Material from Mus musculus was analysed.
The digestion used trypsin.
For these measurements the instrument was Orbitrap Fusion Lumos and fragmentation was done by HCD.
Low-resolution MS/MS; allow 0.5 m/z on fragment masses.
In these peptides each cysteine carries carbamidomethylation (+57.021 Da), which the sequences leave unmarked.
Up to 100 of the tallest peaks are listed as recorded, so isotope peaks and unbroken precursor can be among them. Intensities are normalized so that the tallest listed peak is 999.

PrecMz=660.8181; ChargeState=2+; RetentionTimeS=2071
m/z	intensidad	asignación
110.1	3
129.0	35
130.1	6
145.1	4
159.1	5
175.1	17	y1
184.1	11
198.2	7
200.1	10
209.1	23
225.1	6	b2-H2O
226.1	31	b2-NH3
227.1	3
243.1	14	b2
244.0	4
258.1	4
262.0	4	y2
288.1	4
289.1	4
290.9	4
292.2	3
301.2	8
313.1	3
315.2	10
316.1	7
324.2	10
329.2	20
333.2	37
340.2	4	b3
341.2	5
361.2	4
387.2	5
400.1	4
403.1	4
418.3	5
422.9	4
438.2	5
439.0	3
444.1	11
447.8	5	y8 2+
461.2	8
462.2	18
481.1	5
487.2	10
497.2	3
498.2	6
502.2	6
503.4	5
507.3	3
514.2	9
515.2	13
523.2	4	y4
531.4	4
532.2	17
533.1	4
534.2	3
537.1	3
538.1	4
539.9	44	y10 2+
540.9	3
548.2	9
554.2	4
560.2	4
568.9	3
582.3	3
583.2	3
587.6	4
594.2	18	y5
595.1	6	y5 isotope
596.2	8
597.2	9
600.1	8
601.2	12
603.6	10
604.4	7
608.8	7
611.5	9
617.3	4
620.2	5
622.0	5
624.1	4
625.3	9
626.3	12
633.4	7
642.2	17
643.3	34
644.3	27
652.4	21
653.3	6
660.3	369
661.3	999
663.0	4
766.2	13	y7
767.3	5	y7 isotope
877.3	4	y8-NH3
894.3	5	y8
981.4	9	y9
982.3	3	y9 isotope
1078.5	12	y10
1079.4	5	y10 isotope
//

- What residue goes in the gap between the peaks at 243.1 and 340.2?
  The separation is 97.1, consistent with proline (P) at residue mass 97.1.

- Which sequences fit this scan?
  NKPSQGDAFNSR (confident, 99%)

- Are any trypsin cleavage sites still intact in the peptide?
  None present.

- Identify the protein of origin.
  S phase cyclin A-associated protein in the ER (Scaper, F8VQ70), residues 1086 to 1097.

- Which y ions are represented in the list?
  y1, y2, y4, y5, y7, y8, y9 and y10.